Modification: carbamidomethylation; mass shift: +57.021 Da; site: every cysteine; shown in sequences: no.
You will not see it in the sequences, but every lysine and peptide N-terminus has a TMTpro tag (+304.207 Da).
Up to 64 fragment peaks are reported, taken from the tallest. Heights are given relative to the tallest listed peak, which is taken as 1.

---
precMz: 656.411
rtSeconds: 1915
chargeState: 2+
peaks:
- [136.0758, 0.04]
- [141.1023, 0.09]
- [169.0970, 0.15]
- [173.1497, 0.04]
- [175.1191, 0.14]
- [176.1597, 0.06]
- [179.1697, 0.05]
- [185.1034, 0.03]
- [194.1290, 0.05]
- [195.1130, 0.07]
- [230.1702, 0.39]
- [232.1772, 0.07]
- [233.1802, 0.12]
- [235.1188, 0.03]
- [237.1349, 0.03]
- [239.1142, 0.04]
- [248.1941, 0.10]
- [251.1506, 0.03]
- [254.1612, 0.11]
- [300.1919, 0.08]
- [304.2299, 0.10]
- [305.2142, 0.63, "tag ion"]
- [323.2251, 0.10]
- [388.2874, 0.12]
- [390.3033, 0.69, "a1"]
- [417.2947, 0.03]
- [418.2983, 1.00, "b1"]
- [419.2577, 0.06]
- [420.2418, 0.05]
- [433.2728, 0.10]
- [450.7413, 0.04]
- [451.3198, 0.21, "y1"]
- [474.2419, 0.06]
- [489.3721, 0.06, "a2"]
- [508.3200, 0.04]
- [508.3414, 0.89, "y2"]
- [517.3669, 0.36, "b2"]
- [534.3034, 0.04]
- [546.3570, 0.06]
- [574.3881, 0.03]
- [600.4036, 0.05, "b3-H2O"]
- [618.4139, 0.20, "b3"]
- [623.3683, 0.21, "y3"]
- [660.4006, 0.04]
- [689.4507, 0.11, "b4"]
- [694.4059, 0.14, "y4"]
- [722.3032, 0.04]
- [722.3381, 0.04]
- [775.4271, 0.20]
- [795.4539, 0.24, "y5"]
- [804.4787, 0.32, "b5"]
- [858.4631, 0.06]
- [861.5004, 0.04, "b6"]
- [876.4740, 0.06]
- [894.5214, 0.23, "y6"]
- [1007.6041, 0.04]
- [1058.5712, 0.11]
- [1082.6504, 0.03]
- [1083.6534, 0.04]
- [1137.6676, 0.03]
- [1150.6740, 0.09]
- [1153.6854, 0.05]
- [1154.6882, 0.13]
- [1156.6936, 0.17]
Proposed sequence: IVTADGK
Match probability: 99%
Runners-up: -
Chemical formula: C46[13C]14H104N10[15N]4O17
Calculated mass: 1310.8055 Da
Intensity explained: 59%
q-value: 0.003
Order not shown by the fragments: none

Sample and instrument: Species sampled: Rattus norvegicus. Conditions of this sample: material: whole brain. Protein cleavage by trypsin. Mass spectrometer: Orbitrap Fusion. Fragmentation method: HCD.